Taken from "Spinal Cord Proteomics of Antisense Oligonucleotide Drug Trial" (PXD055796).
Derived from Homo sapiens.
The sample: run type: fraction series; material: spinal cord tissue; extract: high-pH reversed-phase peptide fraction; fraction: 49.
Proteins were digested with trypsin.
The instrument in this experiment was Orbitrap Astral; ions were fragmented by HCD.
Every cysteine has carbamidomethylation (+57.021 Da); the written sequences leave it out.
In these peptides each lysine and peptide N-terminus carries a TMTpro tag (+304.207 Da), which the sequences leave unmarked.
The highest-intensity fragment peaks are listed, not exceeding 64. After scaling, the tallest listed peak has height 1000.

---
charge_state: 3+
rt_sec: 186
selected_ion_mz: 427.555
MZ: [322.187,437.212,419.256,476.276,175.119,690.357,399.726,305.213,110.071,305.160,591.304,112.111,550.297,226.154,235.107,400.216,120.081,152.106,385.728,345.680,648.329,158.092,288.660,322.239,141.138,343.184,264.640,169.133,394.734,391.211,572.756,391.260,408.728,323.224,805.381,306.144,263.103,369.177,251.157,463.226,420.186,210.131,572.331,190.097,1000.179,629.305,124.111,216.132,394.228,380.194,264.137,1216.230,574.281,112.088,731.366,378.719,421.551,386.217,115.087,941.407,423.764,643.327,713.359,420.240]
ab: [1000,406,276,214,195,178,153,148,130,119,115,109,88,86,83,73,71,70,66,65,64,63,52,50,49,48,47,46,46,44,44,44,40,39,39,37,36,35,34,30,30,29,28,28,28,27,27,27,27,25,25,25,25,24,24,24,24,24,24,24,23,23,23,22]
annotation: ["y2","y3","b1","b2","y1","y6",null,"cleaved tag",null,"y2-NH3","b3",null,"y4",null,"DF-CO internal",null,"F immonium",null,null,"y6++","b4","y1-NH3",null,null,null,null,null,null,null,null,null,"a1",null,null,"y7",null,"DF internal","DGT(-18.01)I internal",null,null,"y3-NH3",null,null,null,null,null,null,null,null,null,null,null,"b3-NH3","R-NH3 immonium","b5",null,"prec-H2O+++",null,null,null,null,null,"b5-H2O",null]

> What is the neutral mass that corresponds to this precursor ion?
Result 1279.643 Da; calc: (m/z − 1.00728) × 3.

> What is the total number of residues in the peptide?
Its length is 9 residues.

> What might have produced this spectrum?
1. NGDGT(-18.01)IDFR 90%

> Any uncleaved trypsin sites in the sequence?
No missed cleavages.

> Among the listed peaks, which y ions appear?
y1, y2, y3, y4, y6 and y7.